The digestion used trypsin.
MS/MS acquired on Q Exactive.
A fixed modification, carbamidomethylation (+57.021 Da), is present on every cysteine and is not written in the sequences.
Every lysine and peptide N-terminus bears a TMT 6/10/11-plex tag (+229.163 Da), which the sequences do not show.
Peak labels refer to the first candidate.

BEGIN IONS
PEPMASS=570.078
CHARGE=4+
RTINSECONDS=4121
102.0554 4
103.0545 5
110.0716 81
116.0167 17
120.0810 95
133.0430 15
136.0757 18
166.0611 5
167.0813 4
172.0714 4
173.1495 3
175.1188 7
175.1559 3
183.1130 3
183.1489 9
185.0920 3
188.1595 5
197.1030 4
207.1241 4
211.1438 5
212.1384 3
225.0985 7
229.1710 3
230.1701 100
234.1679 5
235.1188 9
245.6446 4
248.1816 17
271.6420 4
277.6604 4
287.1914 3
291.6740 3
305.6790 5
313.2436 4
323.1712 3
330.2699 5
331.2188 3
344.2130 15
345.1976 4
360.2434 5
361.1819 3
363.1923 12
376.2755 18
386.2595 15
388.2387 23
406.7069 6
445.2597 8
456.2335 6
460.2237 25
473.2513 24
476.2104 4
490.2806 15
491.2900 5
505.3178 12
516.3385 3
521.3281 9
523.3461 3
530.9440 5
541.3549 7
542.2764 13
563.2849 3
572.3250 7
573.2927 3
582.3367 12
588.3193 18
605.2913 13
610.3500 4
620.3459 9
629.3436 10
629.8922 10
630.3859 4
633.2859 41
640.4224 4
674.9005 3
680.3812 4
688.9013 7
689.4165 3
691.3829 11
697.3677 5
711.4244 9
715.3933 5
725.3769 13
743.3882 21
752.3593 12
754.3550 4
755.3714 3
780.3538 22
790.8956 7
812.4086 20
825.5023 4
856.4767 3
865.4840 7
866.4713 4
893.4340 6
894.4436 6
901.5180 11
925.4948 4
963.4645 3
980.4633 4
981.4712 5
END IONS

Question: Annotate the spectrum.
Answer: y1 at 376.28, y2 at 505.32, y3 at 620.35, y4 at 691.38, y6 at 901.52, y7++ at 629.89, y8++ at 711.42, b1 at 287.19, b2 at 388.24, b4 at 572.33, b5 at 629.34, b6 at 743.39, b7 at 856.48, b9++ at 688.90, b6-H2O at 725.38, b9-NH3++ at 680.38, a2 at 360.24, a6 at 715.39, imm(E) at 102.06, imm(Y) at 136.08, tag ion at 230.17

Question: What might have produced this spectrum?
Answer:
* GTPSGNLYKPLADEK: highly likely, 90%

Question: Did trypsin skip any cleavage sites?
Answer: There are none.

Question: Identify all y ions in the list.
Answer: y1, y2, y3, y4, y6, y7 and y8.

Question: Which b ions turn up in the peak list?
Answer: b1, b2, b4, b5, b6, b7 and b9.